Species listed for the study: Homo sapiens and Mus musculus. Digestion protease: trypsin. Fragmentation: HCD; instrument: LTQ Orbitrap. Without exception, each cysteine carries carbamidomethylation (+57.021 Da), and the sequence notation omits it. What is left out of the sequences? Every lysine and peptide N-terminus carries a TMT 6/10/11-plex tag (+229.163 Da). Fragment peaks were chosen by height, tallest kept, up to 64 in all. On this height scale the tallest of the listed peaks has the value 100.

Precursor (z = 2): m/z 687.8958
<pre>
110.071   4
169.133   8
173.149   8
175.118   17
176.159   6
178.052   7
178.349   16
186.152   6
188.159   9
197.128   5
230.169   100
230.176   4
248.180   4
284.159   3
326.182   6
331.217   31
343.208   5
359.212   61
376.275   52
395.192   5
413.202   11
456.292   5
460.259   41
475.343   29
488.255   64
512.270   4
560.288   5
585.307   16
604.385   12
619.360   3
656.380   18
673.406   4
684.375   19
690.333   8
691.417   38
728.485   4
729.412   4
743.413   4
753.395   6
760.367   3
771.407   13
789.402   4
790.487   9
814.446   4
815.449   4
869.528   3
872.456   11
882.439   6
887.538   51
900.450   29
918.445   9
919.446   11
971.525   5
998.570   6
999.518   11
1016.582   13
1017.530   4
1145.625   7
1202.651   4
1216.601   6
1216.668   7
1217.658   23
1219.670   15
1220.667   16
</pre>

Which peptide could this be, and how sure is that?
EEPVSEVK (firm, 99%)

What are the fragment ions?
int PV-CO (169.133), int PV (197.128), intact tag (230.169), int PVS (284.159), a1 (331.217), b1 (359.212), y1 (376.275), int EPVS (413.202), a2 (460.259), y2 (475.343), b2 (488.255), int PVSEV (512.270), b3 (585.307), y3 (604.385), a4 (656.380), y4-H2O (673.406), b4 (684.375), y4 (691.417), a5 (743.413), b5-H2O (753.395), b5 (771.407), y5 (790.487), y6-H2O (869.528), a6 (872.456), b6-H2O (882.439), y6 (887.538), b6 (900.450), a7 (971.525), y7-H2O (998.570), b7 (999.518), y7 (1016.582)

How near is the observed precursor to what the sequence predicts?
From the calculated m/z, 687.8977, an error of -2.7 ppm follows.

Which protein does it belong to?
Formin-binding protein 4 (FNBP4, Q8N3X1, Homo sapiens), residues 349 to 356.

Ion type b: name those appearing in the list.
b1, b2, b3, b4, b5, b6 and b7.

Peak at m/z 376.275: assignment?
For m/z 376.275, the assignment is y1: the last residue (K), charge 1+.